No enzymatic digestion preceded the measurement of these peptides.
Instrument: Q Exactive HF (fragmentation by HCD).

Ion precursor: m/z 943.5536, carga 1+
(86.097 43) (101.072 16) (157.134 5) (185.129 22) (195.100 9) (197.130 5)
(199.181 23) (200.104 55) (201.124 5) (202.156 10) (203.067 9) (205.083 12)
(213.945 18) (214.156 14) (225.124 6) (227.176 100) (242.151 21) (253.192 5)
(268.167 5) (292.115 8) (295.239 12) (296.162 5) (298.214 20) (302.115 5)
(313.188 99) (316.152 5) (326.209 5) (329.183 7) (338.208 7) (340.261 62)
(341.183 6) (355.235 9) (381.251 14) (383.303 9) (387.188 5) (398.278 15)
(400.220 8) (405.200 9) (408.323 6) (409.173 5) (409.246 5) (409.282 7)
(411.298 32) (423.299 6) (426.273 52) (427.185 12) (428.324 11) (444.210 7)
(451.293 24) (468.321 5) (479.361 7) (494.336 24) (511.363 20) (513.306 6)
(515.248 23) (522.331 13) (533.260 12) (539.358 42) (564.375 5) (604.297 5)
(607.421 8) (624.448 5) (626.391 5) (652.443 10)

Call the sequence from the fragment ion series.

At charge 1+, a precursor m/z of 943.5536 gives a neutral mass of 942.546 Da.

Beginning at water plus a proton (19.018), read the y ions from the C-terminus:
y 205.083: +186.065 = perhaps W, or A + D, or E + G (order unknown)
y 292.115: +87.032 = S
y 405.200: +113.085 = L/I
y 533.260: +128.060 = Q
y 604.297: +71.037 = A
Going from the last y ion to the whole peptide (MH+): 339.26 = an open gap

b series, read from the N-terminus, starting from a proton (1.007):
b2 227.176: +226.169 = a mass that would fit L/I + L/I
b3 340.261: +113.085 = L/I
b4 411.298: +71.037 = A
b5 539.358: +128.060 = Q
b6 652.443: +113.085 = L/I
From the last b ion up to MH+ less water: 273.10 = perhaps S + W (order unknown)

The steps fix {226.169}LAQLS{186.065}, where a mass stands for residues that they leave open. Leu and Ile weigh the same, so both are written L.

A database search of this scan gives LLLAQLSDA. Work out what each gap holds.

LL accounts for the 226.169 gap (calc. 226.168).
DA accounts for the 186.065 gap (calc. 186.064).
Peptide mass: 942.539 Da (calculated).

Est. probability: 95%
Peak labels: 227.176 -> b2 | 313.188 -> internal-LAQ | 340.261 -> b3 | 426.273 -> internal-LLAQ | 86.097 -> imm. L/I | 539.358 -> b5 | 411.298 -> b4 | 199.181 -> a2 | 515.248 -> y5-H2O | 298.214 -> internal-LLA | 511.363 -> a5 | 101.072 -> imm. Q | 522.331 -> b5-NH3 | 533.260 -> y5 | 205.083 -> y2 | 652.443 -> b6 | 405.200 -> y4 | 383.303 -> a4 | 400.220 -> internal-AQLS | 292.115 -> y3 | 329.183 -> internal-QLS | 444.210 -> internal-QLSD | 624.448 -> a6 | 387.188 -> y4-H2O | 316.152 -> internal-LSD | 604.297 -> y6